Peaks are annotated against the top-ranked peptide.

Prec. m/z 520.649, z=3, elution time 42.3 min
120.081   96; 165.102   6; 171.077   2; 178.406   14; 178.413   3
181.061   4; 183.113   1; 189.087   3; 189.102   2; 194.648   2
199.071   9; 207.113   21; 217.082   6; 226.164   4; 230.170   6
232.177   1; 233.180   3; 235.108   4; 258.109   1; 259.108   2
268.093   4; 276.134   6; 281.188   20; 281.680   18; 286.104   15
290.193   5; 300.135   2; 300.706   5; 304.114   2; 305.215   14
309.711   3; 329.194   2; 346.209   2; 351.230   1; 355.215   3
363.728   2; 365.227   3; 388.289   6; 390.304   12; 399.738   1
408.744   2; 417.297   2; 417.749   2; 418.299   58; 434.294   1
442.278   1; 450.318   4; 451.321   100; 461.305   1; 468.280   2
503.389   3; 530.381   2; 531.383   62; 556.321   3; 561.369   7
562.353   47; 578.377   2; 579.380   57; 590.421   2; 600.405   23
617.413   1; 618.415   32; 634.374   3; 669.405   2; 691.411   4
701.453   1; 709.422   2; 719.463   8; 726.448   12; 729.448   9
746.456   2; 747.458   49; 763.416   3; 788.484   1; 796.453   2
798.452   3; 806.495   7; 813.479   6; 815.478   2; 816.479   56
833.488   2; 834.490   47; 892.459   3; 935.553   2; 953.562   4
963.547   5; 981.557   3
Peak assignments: 451.321 is y1 +K[TMTpro]; 226.164 is y1^2; 579.380 is y2 +Q; 290.193 is y2^2; 726.448 is y3 +F; 363.728 is y3^2; 813.479 is y4 +S; 418.299 is b1 +[TMTpro]-I; 531.383 is b2 +I; 618.415 is b3 +S; 747.458 is b4 +E; 834.490 is b5 +S; 981.557 is b6 +F; 434.294 is y1-NH3; 561.369 is y2-H2O; 562.353 is y2-NH3; 281.680 is y2-NH3^2; 709.422 is y3-NH3; 355.215 is y3-NH3^2; 796.453 is y4-NH3; 600.405 is b3-H2O; 729.448 is b4-H2O; 816.479 is b5-H2O; 963.547 is b6-H2O; 390.304 is a1; 503.389 is a2; 590.421 is a3; 719.463 is a4; 806.495 is a5; 953.562 is a6; 189.087 is internal-SE-CO; 199.071 is internal-SE-H2O; 207.113 is internal-SF-CO; 217.082 is internal-SE; 235.108 is internal-SF; 276.134 is internal-FQ; 286.104 is internal-SES-H2O; 304.114 is internal-SES; 120.081 is imm F; 305.215 is intact tag
Call: [TMTpro]-IISESFQK[TMTpro]
Estimated probability: 99%
Theoretical neutral mass: 1558.9216 Da | Bonds covered: 7 of 7 | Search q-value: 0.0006 | Taxon: Homo sapiens | Measured neutral mass: 1558.925 Da | Residues whose order the peaks leave open: none

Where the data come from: The biological material was derived from Homo sapiens. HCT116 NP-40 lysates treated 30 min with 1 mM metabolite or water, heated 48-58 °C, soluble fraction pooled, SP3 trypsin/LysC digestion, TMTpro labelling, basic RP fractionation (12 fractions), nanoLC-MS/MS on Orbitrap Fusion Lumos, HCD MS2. The sample: strain: HCT116; material: cell lysate; extract: soluble fraction after 48-58 °C heat gradient; multiplexed treatments: water control, O-acetyl-ADP-ribose, ADP-ribose, nicotinamide, NAD, AMP (1 mM each). enzyme=trypsin. The instrument was Orbitrap Fusion Lumos, and the fragmentation method was HCD.